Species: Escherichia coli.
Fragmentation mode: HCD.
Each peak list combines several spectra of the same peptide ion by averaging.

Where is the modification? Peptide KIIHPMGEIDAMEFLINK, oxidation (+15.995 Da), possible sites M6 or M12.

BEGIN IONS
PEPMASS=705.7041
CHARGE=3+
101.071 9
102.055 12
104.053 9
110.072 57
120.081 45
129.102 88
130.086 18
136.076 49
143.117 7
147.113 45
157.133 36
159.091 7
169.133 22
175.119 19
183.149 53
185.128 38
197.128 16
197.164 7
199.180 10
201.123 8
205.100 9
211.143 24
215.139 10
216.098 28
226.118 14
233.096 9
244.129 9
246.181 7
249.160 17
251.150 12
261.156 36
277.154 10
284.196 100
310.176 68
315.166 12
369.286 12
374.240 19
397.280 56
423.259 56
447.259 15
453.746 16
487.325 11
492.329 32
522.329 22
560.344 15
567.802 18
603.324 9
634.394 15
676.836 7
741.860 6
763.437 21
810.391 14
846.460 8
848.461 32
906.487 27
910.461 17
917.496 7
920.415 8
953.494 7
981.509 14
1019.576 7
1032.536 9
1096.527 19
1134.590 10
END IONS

The modified site is M12, giving KIIHPMGEIDAM[+15.9949]EFLINK. M12 fits b10++ at 567.802, b8 at 906.487 and y9 at 1096.527; the alternative, M6, fails to.

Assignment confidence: firm
Peak identities: immonium E = 102.055; immonium M = 104.053; immonium H = 110.072; immonium F = 120.081; y1-H2O = 129.102; y1-NH3 = 130.086; y1 = 147.113; b3-H2O++ = 169.133; y2-NH3 = 244.129; y2 = 261.156; y3 = 374.240; b8++ = 453.746; y4 = 487.325; b4 = 492.329; b10++ = 567.802; b11++ = 603.324; y5 = 634.394; b12++ = 676.836; y6 = 763.437; b8 = 906.487; y7 = 910.461; y8-CH4SO = 917.496; y8 = 981.509; b9 = 1019.576; y9-CH4SO = 1032.536; y9 = 1096.527; b10 = 1134.590